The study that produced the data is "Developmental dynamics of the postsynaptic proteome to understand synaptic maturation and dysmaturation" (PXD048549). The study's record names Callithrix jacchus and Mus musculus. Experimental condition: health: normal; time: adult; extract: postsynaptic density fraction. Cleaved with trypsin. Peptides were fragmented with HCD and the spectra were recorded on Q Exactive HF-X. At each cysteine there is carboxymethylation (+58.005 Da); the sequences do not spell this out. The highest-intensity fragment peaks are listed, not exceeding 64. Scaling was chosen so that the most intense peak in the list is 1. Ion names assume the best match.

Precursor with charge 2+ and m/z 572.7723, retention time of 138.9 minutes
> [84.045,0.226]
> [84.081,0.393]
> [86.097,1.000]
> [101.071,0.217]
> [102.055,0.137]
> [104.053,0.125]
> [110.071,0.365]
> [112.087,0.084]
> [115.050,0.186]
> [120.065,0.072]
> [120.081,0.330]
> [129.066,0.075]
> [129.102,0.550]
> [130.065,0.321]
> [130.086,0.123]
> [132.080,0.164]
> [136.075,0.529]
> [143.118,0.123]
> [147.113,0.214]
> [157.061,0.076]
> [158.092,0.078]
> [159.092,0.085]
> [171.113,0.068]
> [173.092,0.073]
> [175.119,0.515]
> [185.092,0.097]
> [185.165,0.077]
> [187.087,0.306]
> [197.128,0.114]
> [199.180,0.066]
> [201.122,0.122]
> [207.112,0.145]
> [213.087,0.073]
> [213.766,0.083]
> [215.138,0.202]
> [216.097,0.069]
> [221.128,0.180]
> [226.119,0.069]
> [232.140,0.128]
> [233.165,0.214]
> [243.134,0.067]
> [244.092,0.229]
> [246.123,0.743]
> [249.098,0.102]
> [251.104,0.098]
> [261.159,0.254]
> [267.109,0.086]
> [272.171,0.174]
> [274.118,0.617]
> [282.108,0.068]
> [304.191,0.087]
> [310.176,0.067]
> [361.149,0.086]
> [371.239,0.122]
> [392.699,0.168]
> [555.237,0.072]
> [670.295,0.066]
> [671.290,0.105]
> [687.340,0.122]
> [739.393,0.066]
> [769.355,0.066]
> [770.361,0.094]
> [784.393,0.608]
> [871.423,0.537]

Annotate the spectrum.
| m/z | ion |
|---|---|
| 175.119 | y1 +R |
| 371.239 | y3 +PV |
| 687.340 | y6 +DNS |
| 784.393 | y7 +P |
| 392.699 | y7++ |
| 871.423 | y8 +S |
| 274.118 | b2 +SW |
| 361.149 | b3 +S |
| 158.092 | y1-NH3 |
| 246.123 | a2 |
| 112.087 | immonium R-NH3 |
| 159.092 | immonium W |

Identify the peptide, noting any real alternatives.
SWSPDNSPVR
Posterior probability: 99%

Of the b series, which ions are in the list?
b2 and b3.

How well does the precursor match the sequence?
The calculated m/z comes out at 572.7727, for an error of -0.7 ppm.

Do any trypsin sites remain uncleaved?
The peptide contains none.

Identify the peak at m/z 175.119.
m/z 175.119 corresponds to y1, i.e. the last residue (R), charge 1+.